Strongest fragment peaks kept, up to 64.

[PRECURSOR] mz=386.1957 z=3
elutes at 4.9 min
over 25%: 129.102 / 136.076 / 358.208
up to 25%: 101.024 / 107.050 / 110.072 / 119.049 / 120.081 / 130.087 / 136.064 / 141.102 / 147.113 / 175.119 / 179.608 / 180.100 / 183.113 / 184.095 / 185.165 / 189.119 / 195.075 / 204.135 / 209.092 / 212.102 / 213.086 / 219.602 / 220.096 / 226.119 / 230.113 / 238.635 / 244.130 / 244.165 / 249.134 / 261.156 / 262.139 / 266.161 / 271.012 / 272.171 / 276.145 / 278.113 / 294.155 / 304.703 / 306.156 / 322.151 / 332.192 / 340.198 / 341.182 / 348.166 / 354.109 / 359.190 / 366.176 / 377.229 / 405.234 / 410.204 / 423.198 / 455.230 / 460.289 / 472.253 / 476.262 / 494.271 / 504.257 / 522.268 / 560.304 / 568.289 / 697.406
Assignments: {"110.072": "imm H", "129.102": "y1-H2O", "130.087": "y1-NH3", "136.076": "imm Y", "147.113": "y1", "179.608": "y3++", "212.102": "b3++", "244.130": "y2-NH3", "261.156": "y2", "278.113": "internal YN", "294.155": "internal HGV", "340.198": "y3-H2O", "341.182": "y3-NH3", "348.166": "b2-H2O", "358.208": "y3", "366.176": "b2", "423.198": "b3", "455.230": "y4-NH3", "472.253": "y4", "494.271": "a4", "504.257": "b4-H2O", "522.268": "b4"}
Candidate: K[Succinyl]HGVYNPNK
Match confidence: 99%
Formula: C51H77N15O16 | Theoretical neutral mass: 1155.5673 Da | Precursor mass error: -1.7 ppm | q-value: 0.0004 | Species: Mus musculus

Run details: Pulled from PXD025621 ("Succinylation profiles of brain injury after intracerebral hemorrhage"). Sampled organism(s): Mus musculus. Brain tissue lysed in urea buffer with nicotinamide and trichostatin A, trypsin-digested, succinyllysine peptides enriched with antibody beads, C18 ZipTip desalting; EASY-nLC 1200 reverse-phase gradient, Q Exactive HF(-X) data-dependent HCD, label-free quantification. Sample conditions: strain: C57BL/6; material: brain tissue; treatment: sham (saline injection); time: 3 days after surgery; extract: succinyllysine-enriched peptides. The proteins underwent trypsin digestion. The fragmentation method was HCD, and the measurements were made on Q Exactive HF.